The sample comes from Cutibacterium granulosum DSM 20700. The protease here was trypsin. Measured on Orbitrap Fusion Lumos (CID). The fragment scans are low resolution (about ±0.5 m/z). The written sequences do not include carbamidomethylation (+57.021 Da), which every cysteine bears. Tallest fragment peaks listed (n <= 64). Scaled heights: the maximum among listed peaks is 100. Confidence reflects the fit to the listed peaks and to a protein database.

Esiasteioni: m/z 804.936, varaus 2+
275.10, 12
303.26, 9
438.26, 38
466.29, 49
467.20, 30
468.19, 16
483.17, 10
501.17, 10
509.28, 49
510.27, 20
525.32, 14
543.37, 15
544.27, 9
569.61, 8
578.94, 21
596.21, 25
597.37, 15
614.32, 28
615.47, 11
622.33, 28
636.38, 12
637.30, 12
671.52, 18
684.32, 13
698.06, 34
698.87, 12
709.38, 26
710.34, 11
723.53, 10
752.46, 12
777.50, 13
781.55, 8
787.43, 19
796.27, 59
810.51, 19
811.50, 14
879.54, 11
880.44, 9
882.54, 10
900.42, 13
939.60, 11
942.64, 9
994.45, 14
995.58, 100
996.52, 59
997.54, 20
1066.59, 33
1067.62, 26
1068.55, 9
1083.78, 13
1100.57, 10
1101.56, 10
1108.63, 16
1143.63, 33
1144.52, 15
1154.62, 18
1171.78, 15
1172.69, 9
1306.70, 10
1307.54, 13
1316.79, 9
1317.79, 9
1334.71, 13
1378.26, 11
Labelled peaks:
y2 +QK	275.10
y3 +Y	438.26
y4 +A	509.28
y5 +I	622.33
y6 +S	709.38
y7 +T	810.51
y9 +GQ	995.58
y10 +A	1066.59
y13^2 +SQL	698.06
b5	543.37
b6 +A	614.32
b7 +G	671.52
b9 +QT	900.42
b11 +SI	1100.57
b12 +A	1171.78
b13 +Y	1334.71
b5-H2O	525.32
b8-H2O	781.55
b9-H2O	882.54
b12-NH3	1154.62
b13-H2O	1316.79
b13-NH3	1317.79
a12	1143.63
a13	1306.70
precursor-H2O^2	796.27
y4 iso1	510.27
b6 iso1	615.47
y6 iso1	710.34
y9 iso1	996.52
y10 iso1	1067.62
b12 iso1	1172.69
Interpretation: TISQLAGQTSIAYQK
Estimated probability: 99%
Monoisotopic mass: 1607.8519 Da | Share of listed intensity explained: 61% | Neutral mass: 1607.857 Da | Residues whose order the peaks leave open: T1-I2, S3-L5, Q14-K15